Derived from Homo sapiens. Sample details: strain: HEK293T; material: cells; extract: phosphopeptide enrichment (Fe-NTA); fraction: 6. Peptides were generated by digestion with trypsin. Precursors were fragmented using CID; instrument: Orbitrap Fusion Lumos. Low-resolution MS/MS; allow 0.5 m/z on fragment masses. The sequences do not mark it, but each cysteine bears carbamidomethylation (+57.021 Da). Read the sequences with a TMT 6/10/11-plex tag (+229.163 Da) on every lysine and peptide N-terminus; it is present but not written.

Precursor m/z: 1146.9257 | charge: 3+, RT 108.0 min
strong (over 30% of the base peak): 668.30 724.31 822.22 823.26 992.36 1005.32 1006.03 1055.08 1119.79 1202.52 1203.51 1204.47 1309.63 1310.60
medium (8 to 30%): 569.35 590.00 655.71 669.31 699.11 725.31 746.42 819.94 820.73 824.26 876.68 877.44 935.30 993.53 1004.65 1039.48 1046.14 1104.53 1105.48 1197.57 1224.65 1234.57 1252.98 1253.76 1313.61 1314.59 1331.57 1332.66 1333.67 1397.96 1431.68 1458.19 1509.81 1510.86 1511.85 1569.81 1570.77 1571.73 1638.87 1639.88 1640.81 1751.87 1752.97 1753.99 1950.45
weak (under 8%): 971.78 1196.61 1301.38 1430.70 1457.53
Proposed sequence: GPGQVPTATSALSLELQEVEPLGLPQAS[Phospho]PSR (confidence 80%) or GPGQVPTATSALSLELQEVEPLGLPQASPS[Phospho]R (confidence 15%)
Localization is not certain.
Measured neutral mass: 3437.755 Da
Interpreted peaks (first sequence):
- 569.35: b4
- 668.30: b5
- 669.31: b5 13C
- 724.31: y7-H3PO4
- 819.94: b15²⁺
- 822.22: y7
- 823.26: y7 13C
- 876.68: b16²⁺
- 935.30: y8
- 992.36: y9
- 1005.32: b18²⁺
- 1104.53: y11-H3PO4
- 1105.48: y10
- 1196.61: b11
- 1202.52: y11
- 1203.51: y11 13C
- 1224.65: b22²⁺
- 1252.98: b23²⁺
- 1309.63: b12
- 1313.61: y12-H2O
- 1314.59: y12-NH3
- 1331.57: y12
- 1332.66: y13-H3PO4
- 1333.67: y13-H3PO4 13C
- 1430.70: y13
- 1457.53: b27²⁺
- 1509.81: b14
- 1638.87: b15
- 1751.87: b16